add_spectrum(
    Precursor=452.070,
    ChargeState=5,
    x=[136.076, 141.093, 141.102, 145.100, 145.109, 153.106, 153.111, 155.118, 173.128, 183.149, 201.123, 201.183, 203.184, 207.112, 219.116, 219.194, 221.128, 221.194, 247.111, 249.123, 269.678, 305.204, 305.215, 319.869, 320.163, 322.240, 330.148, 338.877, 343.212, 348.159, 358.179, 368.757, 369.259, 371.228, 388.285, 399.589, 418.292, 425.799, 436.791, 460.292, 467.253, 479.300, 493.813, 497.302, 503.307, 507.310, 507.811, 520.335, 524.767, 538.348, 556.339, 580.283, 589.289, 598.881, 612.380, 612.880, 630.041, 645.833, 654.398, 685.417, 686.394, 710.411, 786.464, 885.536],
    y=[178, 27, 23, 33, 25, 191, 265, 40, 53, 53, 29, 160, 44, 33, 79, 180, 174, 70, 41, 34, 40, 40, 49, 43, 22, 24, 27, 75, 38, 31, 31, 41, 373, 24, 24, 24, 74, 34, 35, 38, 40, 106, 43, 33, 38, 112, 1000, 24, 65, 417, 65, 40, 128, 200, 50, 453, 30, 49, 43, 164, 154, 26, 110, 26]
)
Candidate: (itraq8)-K(itraq8)YGGPIM(ox)VTFSK(itraq8) (0.99)
Modified residues: an iTRAQ 8-plex tag on the N-terminus, an iTRAQ 8-plex tag on K1, oxidation on M7 and an iTRAQ 8-plex tag on K12; Molecular formula: C83[13C]21H170N23[15N]3O26S; Measured neutral mass: 2255.314 Da; Residues the ladder does not order: Y2-G3, S11-K12
What each peak is: 538.348: y2 | 269.678: y2^2 | 685.417: y3 | 343.212: y3^2 | 786.464: y4 | 885.536: y5 | 369.259: b1^2 | 479.300: b3^2 | 507.811: b4^2 | 556.339: b5^2 | 612.880: b6^2 | 686.394: b7^2 | 520.335: y2-18 | 173.128: int. VT-28 | 201.123: int. VT | 219.116: int. M(ox)V-28 | 221.128: int. TF-28 | 247.111: int. M(ox)V | 249.123: int. TF | 330.148: int. M(ox)VT-18 | 348.159: int. M(ox)VT | 358.179: int. PIM(ox) | 136.076: imm Y | 305.215: cleaved tag

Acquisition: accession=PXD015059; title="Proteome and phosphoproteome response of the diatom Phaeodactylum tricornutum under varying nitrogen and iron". The sample derives from Phaeodactylum tricornutum. Sample conditions: material: cells; fraction: fraction 2. Spectra from LTQ Orbitrap Velos.